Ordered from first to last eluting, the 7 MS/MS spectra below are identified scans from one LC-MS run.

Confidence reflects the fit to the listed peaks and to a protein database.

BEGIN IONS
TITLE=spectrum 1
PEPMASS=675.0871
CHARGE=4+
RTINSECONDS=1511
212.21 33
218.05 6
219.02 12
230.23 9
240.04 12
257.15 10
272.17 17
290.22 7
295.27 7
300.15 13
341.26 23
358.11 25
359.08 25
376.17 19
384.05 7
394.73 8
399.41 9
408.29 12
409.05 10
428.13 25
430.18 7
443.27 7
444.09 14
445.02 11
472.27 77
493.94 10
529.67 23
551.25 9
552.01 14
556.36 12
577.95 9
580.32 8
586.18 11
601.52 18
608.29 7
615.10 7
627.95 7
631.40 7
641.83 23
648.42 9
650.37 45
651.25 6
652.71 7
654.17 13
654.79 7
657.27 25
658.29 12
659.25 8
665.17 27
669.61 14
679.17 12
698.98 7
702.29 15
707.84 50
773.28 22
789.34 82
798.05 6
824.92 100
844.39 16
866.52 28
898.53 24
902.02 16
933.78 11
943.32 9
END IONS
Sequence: RTNAHVHAVDINPAM[+15.9949]HEIAQEEAK (prob. 99%)
Bonds covered: 8 of 23; Protein: Uncharacterized protein YxbB (yxbB, P46326)
Peak labels:
m/z 665.17: b12^2+
m/z 657.27: y6-18
m/z 601.52: y10^2+
m/z 679.17: b6
m/z 658.29: y6-18 isotope
m/z 551.25: b10^2+
m/z 230.23: a2
m/z 580.32: b5
m/z 394.73: y7^2+
m/z 443.27: b4
m/z 218.05: y2

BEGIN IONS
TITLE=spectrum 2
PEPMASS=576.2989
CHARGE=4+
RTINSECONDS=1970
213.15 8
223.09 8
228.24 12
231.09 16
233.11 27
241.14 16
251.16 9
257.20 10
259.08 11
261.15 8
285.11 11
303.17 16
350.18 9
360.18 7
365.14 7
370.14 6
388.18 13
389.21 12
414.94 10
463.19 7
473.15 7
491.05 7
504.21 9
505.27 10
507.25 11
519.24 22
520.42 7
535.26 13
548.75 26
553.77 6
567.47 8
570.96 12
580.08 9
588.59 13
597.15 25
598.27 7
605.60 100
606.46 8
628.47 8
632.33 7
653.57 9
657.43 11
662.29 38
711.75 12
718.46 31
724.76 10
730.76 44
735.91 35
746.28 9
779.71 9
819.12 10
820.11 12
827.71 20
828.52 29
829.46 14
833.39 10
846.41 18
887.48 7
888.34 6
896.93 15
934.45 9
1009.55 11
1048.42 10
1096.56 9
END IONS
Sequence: LGGAVLHPLMHQNTSNLSEQR (prob. 99%)
Bonds covered: 12 of 20; Protein: Polyketide synthase PksN (pksN, O31782)
Peak labels:
m/z 730.76: y20^3+
m/z 519.24: y4
m/z 303.17: y2
m/z 896.93: y15^2+
m/z 228.24: b3
m/z 285.11: y2-18
m/z 657.43: y11^2+
m/z 833.39: y7
m/z 1048.42: y9
m/z 746.28: y6
m/z 779.71: y13^2+
m/z 934.45: y8
m/z 887.48: y15-18^2+
m/z 520.42: y4 isotope
m/z 632.33: y5

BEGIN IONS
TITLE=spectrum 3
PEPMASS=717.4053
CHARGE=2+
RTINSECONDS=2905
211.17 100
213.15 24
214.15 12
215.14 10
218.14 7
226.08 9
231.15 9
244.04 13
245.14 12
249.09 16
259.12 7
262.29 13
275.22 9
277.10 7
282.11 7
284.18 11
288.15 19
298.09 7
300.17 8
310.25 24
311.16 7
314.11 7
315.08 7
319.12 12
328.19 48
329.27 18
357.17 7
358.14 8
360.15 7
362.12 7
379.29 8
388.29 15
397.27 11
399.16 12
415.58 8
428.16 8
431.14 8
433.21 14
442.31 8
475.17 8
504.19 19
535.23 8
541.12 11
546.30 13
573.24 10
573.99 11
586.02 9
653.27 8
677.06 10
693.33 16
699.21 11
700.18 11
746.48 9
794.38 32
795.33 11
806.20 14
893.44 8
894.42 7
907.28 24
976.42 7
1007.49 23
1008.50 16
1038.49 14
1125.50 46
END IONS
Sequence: VIDVNVTGTFLGAK (prob. 99%)
Bonds covered: 10 of 13; Protein: Glucose 1-dehydrogenase 2 (ycdF, P80869)
Peak labels:
m/z 328.19: b3
m/z 794.38: y8
m/z 213.15: b2
m/z 1007.49: y10
m/z 1008.50: y10 isotope
m/z 693.33: y7
m/z 388.29: y4
m/z 399.16: a4
m/z 541.12: b5
m/z 795.33: y8 isotope
m/z 275.22: y3
m/z 300.17: a3
m/z 535.23: y5
m/z 893.44: y9
m/z 218.14: y2

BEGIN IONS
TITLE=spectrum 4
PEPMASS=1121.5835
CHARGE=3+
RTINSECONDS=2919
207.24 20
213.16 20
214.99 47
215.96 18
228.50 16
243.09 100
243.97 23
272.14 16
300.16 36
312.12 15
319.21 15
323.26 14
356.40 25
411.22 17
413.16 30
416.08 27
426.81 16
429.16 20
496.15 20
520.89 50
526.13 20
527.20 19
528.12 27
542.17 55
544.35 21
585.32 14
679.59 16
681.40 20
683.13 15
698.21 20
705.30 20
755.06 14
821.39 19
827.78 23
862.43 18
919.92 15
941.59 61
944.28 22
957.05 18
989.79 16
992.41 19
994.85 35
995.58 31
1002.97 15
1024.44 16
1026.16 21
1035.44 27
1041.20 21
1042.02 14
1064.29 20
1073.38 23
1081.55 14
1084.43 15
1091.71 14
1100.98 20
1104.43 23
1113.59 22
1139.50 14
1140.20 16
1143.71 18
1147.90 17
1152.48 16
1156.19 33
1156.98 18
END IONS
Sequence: IELGEIDAVLANHPHIEQAAVVVREDQPGDK (prob. 90%)
Bonds covered: 10 of 30; Protein: Dimodular nonribosomal peptide synthase (dhbF, P45745)
Peak labels:
m/z 243.09: b2
m/z 941.59: y26^3+
m/z 542.17: b5
m/z 214.99: a2
m/z 994.85: y18^2+
m/z 413.16: b4
m/z 416.08: y4
m/z 944.28: y8
m/z 1026.16: b19^2+
m/z 544.35: y5
m/z 526.13: y5-18
m/z 821.39: y15^2+
m/z 319.21: y3

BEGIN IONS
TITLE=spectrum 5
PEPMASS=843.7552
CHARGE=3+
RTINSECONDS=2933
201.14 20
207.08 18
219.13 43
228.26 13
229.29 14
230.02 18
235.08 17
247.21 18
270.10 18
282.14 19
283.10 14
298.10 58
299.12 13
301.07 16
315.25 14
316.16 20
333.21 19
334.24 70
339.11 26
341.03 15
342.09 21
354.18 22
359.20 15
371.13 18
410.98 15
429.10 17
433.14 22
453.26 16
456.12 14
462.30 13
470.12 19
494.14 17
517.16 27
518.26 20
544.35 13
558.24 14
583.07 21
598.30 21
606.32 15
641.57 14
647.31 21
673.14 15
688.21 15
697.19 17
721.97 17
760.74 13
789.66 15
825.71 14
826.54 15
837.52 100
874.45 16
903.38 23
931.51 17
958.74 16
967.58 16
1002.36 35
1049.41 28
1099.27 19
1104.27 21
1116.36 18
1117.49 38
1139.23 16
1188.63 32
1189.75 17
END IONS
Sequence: SVM[+15.9949]VYEMPALVGPHQGELLTEGR (prob. 99%)
Bonds covered: 9 of 22; Protein: Cytochrome c biogenesis protein ResC (resC, P35162)
Peak labels:
m/z 837.52: y16^2+
m/z 334.24: b3
m/z 1002.36: y9
m/z 1049.41: y19^2+
m/z 903.38: y17^2+
m/z 433.14: b4
m/z 647.31: y12^2+ or b12^2+
m/z 316.16: b3-18
m/z 697.19: y13^2+ or a6
m/z 874.45: y8
m/z 967.58: y18^2+
m/z 688.21: y6
m/z 558.24: y5-17
m/z 462.30: y4

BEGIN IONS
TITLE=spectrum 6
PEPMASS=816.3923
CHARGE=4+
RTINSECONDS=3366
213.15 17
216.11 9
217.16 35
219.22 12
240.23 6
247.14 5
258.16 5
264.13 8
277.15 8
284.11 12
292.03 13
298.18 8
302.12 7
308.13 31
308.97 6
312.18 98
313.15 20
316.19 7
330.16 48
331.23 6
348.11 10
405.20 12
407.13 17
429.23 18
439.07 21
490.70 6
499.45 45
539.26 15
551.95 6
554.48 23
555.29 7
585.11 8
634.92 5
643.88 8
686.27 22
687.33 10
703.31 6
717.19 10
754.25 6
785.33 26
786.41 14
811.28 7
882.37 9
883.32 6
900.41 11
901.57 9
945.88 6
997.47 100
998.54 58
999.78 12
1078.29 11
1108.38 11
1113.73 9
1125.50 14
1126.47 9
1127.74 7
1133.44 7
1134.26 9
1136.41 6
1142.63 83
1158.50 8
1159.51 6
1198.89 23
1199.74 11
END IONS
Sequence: DTIVFC[+57.0215]MIGAANRDPEAFEQPDVFNIHR (prob. 99%)
Bonds covered: 14 of 27; Protein: Pulcherriminic acid synthase (cypX, O34926)
Peak labels:
m/z 997.47: y8
m/z 312.18: y2
m/z 998.54: y8 isotope
m/z 330.16: b3
m/z 499.45: y8^2+
m/z 217.16: b2
m/z 785.33: y6
m/z 1198.89: y21^2+
m/z 686.27: y5
m/z 429.23: b4
m/z 213.15: y3^2+
m/z 407.13: y3-18
m/z 539.26: y4
m/z 786.41: y6 isotope
m/z 1125.50: y9
m/z 1078.29: y18^2+
m/z 1108.38: b10
m/z 900.41: y7
m/z 687.33: y5 isotope
m/z 882.37: y7-18
m/z 1126.47: y9 isotope
m/z 1113.73: y19^2+
m/z 302.12: a3
m/z 883.32: y7-18 isotope

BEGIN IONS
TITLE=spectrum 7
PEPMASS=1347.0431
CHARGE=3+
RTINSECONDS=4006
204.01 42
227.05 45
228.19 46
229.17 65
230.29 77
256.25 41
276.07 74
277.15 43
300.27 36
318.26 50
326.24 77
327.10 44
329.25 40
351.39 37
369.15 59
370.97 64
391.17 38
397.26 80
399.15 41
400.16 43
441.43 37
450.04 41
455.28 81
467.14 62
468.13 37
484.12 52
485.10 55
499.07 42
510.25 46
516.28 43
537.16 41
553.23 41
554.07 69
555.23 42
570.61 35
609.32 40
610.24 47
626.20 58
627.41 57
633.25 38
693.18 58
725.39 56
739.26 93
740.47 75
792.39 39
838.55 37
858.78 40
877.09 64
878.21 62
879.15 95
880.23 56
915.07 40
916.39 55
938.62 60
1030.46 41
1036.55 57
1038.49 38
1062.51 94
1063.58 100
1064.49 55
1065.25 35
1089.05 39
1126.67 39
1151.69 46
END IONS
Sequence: VTKPTVVLVNDGTASAAEIMAAALHESSNVPLIGETTFGK (prob. 90%)
Bonds covered: 8 of 39; Protein: Carboxy-terminal processing protease CtpA (ctpA, O34666)
Peak labels:
m/z 1062.51: y10
m/z 739.26: y7
m/z 626.20: b6
m/z 725.39: b7
m/z 204.01: y2
m/z 553.23: y5
m/z 329.25: b3
m/z 838.55: b8

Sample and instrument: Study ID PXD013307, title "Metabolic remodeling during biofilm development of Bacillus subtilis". Sample from Bacillus subtilis subsp. subtilis NCIB 3610 = ATCC 6051 = DSM 10. The sample: strain: NCIB 3610; material: pellicle biofilm cells; time: 32 h. The sample was digested using trypsin. Peptides were fragmented with HCD. Fragment m/z values are accurate only to about 0.5.